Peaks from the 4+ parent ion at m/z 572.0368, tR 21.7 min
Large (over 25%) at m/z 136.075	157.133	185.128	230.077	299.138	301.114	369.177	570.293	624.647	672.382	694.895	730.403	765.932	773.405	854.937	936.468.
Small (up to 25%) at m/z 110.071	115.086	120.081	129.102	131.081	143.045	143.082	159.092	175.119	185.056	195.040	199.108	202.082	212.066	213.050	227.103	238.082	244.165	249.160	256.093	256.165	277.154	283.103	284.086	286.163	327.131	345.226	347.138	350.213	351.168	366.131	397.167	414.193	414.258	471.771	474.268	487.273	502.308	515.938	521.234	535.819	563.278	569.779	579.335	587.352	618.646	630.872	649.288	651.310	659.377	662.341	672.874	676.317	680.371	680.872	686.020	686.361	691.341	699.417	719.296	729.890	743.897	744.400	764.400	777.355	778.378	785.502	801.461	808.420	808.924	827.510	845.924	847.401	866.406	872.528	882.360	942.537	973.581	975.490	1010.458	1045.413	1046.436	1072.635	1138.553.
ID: DNALYYSDWSKDKKPEAVR (confidence 99%)
Molecular formula: C102H153N27O33
Mass error: +2.5 ppm
Explained intensity: 65%
Bond coverage: 16 of 18
Protein: Putative ATP/GTP-binding protein (Amuc_0066, B2ULC2)
Position in protein: 237-255
Precursor neutral mass: 2284.118 Da
Order not fixed by the main ion series: D1-N2, A17-V18
Labelled peaks: 175.119 [y1 +R], 345.226 [y3 +AV], 474.268 [y4 +E], 286.163 [y5^2 +P], 699.417 [y6 +K], 350.213 [y6^2], 827.510 [y7 +K], 414.258 [y7^2], 942.537 [y8 +D], 471.771 [y8^2], 535.819 [y9^2 +K], 579.335 [y10^2 +S], 672.382 [y11^2 +W], 729.890 [y12^2 +D], 773.405 [y13^2 +S], 515.938 [y13^3], 854.937 [y14^2 +Y], 570.293 [y14^3], 936.468 [y15^2 +Y], 624.647 [y15^3], 662.341 [y16^3 +L], 686.020 [y17^3 +A], 230.077 [b2 +DN], 301.114 [b3 +A], 764.400 [y13-H2O^2], 845.924 [y14-H2O^2], 212.066 [b2-H2O], 213.050 [b2-NH3], 283.103 [b3-H2O], 284.086 [b3-NH3], 397.167 [b4-NH3], 202.082 [a2], 157.133 [internal AL-CO], 185.128 [internal AL], 199.108 [internal PE-CO], 227.103 [internal PE], 249.160 [internal LY-CO], 277.154 [internal LY], 299.138 [internal YY-CO], 327.131 [internal YY], 366.131 [internal YSD], 136.075 [Imm-Y], 159.092 [Imm-W], 686.361 [y17^3 isotope]

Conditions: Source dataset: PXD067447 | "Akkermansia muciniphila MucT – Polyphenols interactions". organism=Akkermansia muciniphila ATCC BAA-835. Sample conditions: strain: MucT (ATCC BAA-835); material: cells; medium: basal medium; treatment: vehicle control; time: 21 h. Enzyme used for proteolysis: trypsin. Acquisition: HCD on Orbitrap Exploris 480.